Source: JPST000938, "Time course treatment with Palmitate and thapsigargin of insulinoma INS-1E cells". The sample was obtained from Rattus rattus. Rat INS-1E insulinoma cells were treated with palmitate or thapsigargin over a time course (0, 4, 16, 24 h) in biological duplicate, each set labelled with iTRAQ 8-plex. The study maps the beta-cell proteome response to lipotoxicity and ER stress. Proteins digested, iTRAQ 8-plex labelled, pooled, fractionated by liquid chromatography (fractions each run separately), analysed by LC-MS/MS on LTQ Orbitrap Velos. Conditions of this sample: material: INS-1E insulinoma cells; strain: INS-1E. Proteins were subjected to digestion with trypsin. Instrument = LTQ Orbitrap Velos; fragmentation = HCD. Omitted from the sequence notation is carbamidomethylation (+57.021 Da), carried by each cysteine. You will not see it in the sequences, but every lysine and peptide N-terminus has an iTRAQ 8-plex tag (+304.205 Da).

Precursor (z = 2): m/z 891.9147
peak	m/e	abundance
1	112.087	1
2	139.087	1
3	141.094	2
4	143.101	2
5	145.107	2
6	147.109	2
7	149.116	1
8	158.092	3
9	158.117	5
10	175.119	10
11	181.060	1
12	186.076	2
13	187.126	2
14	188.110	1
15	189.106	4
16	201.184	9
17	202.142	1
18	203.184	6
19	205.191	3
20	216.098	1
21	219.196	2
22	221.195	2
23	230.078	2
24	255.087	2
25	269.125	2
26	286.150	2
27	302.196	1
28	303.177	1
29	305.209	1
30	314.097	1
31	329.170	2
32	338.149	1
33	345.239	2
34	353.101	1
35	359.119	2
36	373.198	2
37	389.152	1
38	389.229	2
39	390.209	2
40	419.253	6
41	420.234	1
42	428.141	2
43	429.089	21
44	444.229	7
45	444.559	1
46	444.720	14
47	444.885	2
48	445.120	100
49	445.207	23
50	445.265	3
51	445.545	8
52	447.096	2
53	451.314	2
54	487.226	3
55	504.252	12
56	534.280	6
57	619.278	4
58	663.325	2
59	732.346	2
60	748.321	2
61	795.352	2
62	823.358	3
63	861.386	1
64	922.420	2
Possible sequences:
1. NDECVLEDNSQR: very strong, 99%
Calculated mass: 1781.8157 Da; Intensity explained: 19%; Backbone bonds with an ion: 11 of 11; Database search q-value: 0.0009; From protein: Microtubule-actin cross-linking factor 1 (Macf1, D3ZHV2); Location: 889-900; Measured neutral mass: 1781.815 Da; Residues the ladder does not order: none
Fragment matches: 112.09 immonium R-NH3; 158.09 y1-NH3; 175.12 y1; 286.15 y2-NH3; 303.18 y2; 305.21 whole tag; 390.21 y3; 419.25 b1; 487.23 y4-NH3; 504.25 y4; 534.28 b2; 619.28 y5; 663.33 b3; 748.32 y6; 795.35 a4; 823.36 b4; 922.42 b5